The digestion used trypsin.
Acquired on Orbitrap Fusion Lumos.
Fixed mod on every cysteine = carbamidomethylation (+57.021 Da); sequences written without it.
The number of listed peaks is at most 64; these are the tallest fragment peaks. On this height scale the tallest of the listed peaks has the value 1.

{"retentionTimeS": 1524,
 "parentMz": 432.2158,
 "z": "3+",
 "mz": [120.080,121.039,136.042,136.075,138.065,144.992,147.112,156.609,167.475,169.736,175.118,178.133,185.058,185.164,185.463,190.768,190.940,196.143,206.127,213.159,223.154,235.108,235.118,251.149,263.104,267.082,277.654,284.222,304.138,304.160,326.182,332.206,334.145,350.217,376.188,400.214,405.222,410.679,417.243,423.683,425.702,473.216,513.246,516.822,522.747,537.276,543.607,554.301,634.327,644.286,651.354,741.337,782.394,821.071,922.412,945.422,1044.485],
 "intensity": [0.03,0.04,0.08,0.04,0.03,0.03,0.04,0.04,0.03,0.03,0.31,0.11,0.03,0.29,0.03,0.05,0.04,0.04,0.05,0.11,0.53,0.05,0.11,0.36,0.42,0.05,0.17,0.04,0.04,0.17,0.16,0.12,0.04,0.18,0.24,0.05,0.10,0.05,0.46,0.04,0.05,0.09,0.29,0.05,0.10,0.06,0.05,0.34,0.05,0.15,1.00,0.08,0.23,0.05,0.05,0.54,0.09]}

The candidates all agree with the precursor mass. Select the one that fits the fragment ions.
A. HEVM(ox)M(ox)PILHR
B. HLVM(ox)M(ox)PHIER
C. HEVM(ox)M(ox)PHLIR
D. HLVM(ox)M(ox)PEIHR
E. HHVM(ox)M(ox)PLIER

Best fit: B

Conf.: 0.99
Peaks accounted for:
175.118,y1
185.164,internal-LV-CO
213.159,internal-LV
223.154,a2
235.118,internal-PH
251.149,b2
277.654,y4²⁺
304.160,y2
326.182,y5²⁺
332.206,b3-H2O
350.217,b3
400.214,y3-NH3
417.243,y3
473.216,y7²⁺
522.747,y8²⁺
537.276,y4-NH3
554.301,y4
634.327,y5-NH3
644.286,b5
651.354,y5
741.337,b6
945.422,y7
1044.485,y8